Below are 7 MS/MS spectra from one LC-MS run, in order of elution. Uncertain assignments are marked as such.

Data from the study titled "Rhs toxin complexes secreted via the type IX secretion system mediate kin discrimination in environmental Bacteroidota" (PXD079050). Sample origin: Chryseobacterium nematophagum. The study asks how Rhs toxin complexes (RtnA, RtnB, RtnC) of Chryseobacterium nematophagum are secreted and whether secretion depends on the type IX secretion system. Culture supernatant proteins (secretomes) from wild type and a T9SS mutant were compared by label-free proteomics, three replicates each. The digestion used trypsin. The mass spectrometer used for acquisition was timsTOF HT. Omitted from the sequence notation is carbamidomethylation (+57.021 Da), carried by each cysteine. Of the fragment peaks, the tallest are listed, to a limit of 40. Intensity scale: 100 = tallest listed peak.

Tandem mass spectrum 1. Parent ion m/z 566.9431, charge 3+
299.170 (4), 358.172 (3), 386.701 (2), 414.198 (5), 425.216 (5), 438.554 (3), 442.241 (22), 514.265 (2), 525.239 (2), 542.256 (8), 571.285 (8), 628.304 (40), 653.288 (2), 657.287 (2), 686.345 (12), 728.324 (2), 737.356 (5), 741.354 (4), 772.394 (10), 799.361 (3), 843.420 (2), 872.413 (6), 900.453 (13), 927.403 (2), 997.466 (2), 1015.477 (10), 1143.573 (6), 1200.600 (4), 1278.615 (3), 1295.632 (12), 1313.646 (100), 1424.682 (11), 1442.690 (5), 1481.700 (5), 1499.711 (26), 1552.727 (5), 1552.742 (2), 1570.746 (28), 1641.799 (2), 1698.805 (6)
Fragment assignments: none made
Candidate: no peptide assigned

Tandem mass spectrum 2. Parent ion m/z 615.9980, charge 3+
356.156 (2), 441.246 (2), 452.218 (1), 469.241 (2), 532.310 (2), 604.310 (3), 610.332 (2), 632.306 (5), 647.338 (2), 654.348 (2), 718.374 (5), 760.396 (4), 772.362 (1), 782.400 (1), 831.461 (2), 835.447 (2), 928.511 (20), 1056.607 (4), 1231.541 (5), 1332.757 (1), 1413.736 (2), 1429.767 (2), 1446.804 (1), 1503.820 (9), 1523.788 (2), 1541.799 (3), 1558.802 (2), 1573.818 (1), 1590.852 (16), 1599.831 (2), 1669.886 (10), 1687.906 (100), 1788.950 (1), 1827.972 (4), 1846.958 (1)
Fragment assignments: none made
Candidate: no confident match

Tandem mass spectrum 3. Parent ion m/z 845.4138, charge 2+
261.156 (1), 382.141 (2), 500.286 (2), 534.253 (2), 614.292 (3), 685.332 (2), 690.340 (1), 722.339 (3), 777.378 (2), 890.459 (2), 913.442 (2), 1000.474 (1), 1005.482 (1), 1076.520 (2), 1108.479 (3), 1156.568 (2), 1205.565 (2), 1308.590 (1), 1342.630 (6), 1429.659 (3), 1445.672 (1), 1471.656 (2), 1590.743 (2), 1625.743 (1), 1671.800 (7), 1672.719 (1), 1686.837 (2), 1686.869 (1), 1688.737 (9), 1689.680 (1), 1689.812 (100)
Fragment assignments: none made
Candidate: no confident match
Some peaks fit a peptide that may have been co-isolated: M[Oxidation]AYSLSMM[Oxidation]ENPQQK (2+), giving 382.141 [b3]; 500.286 [y4]; 1108.479 [y9]; 1308.590 [y11]; 1471.656 [y12]

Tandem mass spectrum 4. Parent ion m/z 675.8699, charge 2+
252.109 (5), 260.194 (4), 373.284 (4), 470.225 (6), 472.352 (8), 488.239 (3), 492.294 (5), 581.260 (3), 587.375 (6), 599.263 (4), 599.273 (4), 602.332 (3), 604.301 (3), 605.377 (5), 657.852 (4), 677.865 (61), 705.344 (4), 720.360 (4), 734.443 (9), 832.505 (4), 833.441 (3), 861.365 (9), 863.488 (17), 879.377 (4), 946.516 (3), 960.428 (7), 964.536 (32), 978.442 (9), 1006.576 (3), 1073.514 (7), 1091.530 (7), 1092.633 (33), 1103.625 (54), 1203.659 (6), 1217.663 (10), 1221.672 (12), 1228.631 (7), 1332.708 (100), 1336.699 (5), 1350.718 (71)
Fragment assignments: none made
Candidate: unassigned

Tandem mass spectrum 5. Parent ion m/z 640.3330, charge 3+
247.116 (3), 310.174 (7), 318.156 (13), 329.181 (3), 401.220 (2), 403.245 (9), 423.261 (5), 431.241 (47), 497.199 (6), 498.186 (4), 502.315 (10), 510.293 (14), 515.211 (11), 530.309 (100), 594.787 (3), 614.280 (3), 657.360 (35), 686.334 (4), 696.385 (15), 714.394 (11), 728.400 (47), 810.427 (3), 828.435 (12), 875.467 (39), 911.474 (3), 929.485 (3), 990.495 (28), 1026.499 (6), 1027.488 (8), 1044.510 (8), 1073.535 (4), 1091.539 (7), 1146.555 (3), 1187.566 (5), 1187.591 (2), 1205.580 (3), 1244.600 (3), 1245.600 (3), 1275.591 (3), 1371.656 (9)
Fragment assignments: none made
Candidate: no peptide assigned

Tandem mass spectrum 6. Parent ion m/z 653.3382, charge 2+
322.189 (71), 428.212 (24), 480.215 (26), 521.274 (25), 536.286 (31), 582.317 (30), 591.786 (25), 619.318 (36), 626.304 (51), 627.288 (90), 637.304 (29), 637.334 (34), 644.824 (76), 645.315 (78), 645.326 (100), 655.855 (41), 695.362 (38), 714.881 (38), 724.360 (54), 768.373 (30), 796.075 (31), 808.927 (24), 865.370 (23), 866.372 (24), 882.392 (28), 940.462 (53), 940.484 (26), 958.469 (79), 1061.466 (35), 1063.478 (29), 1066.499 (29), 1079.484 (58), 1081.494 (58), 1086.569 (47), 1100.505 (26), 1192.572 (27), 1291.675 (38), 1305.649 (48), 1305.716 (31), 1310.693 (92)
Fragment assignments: none made
Candidate: none found

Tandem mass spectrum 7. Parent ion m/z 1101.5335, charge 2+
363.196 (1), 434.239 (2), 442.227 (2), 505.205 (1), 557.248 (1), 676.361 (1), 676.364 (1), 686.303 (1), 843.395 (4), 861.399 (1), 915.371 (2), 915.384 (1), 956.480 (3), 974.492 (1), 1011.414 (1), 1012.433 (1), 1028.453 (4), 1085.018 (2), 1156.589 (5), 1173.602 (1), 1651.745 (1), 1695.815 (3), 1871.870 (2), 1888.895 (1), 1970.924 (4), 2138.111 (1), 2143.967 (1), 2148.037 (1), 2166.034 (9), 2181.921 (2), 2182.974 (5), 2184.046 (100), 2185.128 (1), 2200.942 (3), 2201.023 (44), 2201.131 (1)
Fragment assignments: none made
Candidate: none found